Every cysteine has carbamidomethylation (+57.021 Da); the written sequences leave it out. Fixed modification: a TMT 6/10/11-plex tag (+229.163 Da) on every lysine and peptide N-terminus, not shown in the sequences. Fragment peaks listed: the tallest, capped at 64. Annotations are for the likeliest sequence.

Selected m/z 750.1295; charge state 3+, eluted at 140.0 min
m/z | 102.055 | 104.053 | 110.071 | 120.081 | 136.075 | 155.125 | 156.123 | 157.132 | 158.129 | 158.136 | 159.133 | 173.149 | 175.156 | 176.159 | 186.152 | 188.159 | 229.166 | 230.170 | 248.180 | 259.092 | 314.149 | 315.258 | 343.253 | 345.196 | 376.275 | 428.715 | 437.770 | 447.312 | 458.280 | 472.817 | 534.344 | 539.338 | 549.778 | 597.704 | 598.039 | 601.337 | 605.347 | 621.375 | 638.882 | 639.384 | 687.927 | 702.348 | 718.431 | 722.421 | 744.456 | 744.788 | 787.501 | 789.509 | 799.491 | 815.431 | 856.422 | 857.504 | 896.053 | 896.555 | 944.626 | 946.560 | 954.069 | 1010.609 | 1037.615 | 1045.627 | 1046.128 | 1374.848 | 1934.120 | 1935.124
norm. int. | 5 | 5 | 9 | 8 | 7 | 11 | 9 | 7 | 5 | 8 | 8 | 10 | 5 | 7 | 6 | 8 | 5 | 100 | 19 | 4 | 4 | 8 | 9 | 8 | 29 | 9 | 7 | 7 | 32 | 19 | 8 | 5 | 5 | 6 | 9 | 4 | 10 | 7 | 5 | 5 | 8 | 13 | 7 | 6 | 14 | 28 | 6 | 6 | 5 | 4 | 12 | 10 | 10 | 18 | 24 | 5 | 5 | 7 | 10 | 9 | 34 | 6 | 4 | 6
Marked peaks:
mz,ion
120.081,imm(F)
230.170,cleaved tag
315.258,a1
343.253,b1
376.275,y1
437.770,b5++
458.280,b2
472.817,y4++
597.704,y11+++
598.039,y11+++ M+1
605.347,b3
687.927,y8++
718.431,b4
744.456,p-NH3+++
744.788,p-NH3+++ M+1
857.504,b5-NH3
896.053,y11++
896.555,y11++ M+1
944.626,y4
1374.848,y8
Proposed sequence: LDFLRPFSVPNKK [firm]
PTMs: only the fixed ones; Theoretical neutral mass: 2247.3712 Da; Intensity explained: 52%; Bonds covered: 7 of 12; Source protein: Proteasome subunit beta type-7 (Psmb7, P70195); Observed mass: 2247.367 Da; Order taken from the database: P6-V9, P10-K12

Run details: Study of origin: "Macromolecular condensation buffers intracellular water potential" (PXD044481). The biological source of the sample is Mus musculus. Sample details: material: primary lung fibroblasts; tmt channels: control, hypoosmotic, hyperosmotic, low temperature, high temperature (duplicates) mixed in one run. The digest was prepared with trypsin. The mass spectrometer used was Q Exactive, with HCD as the fragmentation method.